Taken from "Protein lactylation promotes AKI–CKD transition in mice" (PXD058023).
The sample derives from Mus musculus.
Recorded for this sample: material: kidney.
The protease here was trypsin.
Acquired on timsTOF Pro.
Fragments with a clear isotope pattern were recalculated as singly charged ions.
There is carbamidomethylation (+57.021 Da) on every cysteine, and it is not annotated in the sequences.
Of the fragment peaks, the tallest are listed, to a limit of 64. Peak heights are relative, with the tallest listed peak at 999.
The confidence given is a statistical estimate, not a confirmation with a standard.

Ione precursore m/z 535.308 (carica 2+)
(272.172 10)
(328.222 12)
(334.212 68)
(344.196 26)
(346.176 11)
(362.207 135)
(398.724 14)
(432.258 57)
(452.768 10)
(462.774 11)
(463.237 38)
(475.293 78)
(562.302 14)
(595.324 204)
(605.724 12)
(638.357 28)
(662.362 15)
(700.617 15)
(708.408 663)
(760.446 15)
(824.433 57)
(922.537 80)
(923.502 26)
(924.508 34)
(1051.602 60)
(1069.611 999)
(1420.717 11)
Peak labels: {"328.22": "internal K[hydroxyisobutyryl]I", "334.21": "a2+", "344.20": "b2-H2O+", "362.21": "b2+", "432.26": "y3+", "463.24": "internal IYW", "475.29": "b3+", "562.30": "internal IYWV", "595.32": "y4+", "638.36": "b4+", "708.41": "y5+", "824.43": "b5+", "922.54": "y6+", "923.50": "b6+", "1069.61": "p+"}
First choice: FK[hydroxyisobutyryl]IYWVK (strong, 90%)
Mods: hydroxyisobutyrylation on K2
Calculated mass: 1068.6008 Da
Share of listed intensity explained: 92%
Residues whose order the peaks leave open: none